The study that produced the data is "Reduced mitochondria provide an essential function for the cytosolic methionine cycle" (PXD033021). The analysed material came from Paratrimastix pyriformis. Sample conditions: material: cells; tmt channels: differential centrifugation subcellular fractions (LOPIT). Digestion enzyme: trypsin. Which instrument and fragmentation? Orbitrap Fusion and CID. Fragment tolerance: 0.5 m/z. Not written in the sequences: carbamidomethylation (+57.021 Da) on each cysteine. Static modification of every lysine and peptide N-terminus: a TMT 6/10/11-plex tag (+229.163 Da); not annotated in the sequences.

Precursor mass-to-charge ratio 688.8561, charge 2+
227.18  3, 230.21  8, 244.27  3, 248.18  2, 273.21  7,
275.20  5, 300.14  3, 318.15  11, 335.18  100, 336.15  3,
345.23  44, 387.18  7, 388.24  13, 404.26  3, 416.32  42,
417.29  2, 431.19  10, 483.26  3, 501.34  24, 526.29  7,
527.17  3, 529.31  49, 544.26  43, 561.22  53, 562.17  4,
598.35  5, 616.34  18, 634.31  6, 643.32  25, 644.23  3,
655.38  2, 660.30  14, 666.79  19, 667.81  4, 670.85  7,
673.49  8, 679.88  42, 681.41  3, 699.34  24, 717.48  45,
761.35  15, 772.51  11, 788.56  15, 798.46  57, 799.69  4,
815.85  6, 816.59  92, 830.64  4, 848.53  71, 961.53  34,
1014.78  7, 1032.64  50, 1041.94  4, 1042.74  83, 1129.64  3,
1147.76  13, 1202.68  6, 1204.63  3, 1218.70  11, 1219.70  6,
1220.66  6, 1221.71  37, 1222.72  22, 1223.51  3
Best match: DAISTVPECR
Posterior probability: 0.99
Molecular formula: C54[13C]4H98N15[15N]O20S; Theoretical neutral mass: 1375.6969 Da; Error: +0.6 ppm; Share of listed intensity explained: 76%; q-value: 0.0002; Protein: Narbonolide/10-deoxymethynolide synthase PikA1 (PAPYR_8948, A0ABQ8U9J5); Species: Paratrimastix pyriformis; Order taken from the database: P7-E8
Peak labels: 335.18 y_2; 561.22 y_4; 660.30 y_5; 761.35 y_6; 848.53 y_7; 961.53 y_8; 1032.64 y_9; 345.23 b_1; 416.32 b_2; 529.31 b_3; 616.34 b_4; 717.48 b_5; 816.59 b_6; 1042.74 b_8; 1202.68 b_9; 318.15 y_2-NH3; 643.32 y_5-NH3; 598.35 b_4-H2O; 699.34 b_5-H2O; 798.46 b_6-H2O; 388.24 a_2; 501.34 a_3; 788.56 a_6; 679.88 prec-H2O(2+); 417.29 b_2 iso1; 562.17 y_4 iso1; 644.23 y_5-NH3 iso1